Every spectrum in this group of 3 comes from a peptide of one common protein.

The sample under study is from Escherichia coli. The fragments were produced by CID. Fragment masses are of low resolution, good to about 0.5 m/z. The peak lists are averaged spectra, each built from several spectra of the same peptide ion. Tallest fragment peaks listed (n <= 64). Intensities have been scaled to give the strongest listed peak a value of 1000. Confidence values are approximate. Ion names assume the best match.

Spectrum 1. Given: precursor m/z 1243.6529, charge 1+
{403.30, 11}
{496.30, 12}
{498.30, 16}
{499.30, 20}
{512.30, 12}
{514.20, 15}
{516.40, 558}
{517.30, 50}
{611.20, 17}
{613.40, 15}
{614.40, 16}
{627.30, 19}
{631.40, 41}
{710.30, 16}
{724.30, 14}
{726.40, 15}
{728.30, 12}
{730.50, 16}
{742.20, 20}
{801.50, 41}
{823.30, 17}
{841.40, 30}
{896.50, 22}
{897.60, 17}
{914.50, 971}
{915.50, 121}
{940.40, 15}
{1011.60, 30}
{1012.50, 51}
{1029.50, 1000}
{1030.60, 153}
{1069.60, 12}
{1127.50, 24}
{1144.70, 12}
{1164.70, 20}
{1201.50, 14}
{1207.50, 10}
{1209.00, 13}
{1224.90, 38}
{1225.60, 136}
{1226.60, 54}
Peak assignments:
516.40: y4
631.40: y5
801.50: y7
914.50: y8
1029.50: y9
841.40: b8
1225.60: p-H2O
517.30: y4 13C
915.50: y8 13C
1030.60: y9 13C
Peptide call: VDDLAVDLVER - near certain, 99%

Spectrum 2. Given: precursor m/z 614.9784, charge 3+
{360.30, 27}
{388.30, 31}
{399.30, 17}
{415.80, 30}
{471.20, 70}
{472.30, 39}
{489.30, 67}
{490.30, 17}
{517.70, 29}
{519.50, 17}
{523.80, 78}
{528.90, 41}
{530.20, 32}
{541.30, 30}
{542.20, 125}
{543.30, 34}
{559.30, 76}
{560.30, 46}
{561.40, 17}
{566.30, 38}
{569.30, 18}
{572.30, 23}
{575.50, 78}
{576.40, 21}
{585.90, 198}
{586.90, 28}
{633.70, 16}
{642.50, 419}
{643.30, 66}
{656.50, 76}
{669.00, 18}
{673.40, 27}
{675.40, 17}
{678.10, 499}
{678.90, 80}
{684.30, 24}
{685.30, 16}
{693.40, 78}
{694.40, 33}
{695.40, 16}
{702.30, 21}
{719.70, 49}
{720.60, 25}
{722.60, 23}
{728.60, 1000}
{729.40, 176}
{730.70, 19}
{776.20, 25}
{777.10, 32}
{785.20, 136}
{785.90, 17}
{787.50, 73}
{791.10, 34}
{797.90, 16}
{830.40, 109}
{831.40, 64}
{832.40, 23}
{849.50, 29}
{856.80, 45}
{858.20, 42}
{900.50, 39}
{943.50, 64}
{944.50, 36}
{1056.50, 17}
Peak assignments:
399.30: y3
530.20: y4
693.40: y5
830.40: y6
943.50: y7
528.90: y8^2
585.90: y9^2
642.50: y10^2
678.10: y11^2
728.60: y12^2
785.20: y13^2
388.30: b3
489.30: b4
673.40: b6
787.50: b7
900.50: b8
542.20: b5-H2O
360.30: a3
490.30: b4 13C
694.40: y5 13C
831.40: y6 13C
944.50: y7 13C
Peptide call: Q[Gln->pyro-Glu]YITALNIIHYMHDK - near certain, 99%

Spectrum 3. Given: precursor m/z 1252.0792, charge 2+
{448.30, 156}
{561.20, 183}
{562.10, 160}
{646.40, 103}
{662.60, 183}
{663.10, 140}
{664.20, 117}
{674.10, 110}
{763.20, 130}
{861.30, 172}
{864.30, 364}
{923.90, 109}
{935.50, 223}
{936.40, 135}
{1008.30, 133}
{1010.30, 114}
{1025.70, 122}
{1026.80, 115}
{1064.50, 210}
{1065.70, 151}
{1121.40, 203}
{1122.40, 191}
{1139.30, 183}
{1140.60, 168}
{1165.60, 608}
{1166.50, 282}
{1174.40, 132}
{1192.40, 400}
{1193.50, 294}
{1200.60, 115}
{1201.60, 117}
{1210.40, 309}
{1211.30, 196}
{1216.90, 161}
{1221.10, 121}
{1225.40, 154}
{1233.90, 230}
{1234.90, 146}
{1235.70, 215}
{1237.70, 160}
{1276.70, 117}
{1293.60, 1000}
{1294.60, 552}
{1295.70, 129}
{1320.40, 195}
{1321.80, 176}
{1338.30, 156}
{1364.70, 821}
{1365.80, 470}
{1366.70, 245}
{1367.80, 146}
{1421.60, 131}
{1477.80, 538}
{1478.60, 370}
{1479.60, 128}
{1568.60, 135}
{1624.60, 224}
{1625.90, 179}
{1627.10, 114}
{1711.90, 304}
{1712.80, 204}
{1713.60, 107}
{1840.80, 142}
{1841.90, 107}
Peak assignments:
448.30: y3
561.20: y4
763.20: y6
864.30: y7
935.50: y8
1064.50: y9
1165.60: y10
1293.60: y12
1364.70: y13
1477.80: y14
1624.60: y15
1711.90: y16
1840.80: y17
1201.60: y22^2
663.10: b6
1139.30: b10
1210.40: b11
1568.60: b15
861.30: b8-H2O
1008.30: b9-H2O
1121.40: b10-H2O
1192.40: b11-H2O
1421.60: b14-H2O
936.40: y8 13C
1065.70: y9 13C
1166.50: y10 13C
1193.50: b11-H2O 13C
1211.30: b11 13C
1294.60: y12 13C
1365.80: y13 13C
1712.80: y16 13C
Peptide call: TPYEGDESFLAGATEATTTLWDK - near certain, 99%

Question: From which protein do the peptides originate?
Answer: Formate acetyltransferase 1 (pflB, P09373).

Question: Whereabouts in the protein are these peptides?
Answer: TPYEGDESFLAGATEATTTLWDK (35-57), QYITALNIIHYMHDK (490-504), VDDLAVDLVER (574-584).

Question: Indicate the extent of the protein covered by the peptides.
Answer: They cover 49 of 760 residues (6%).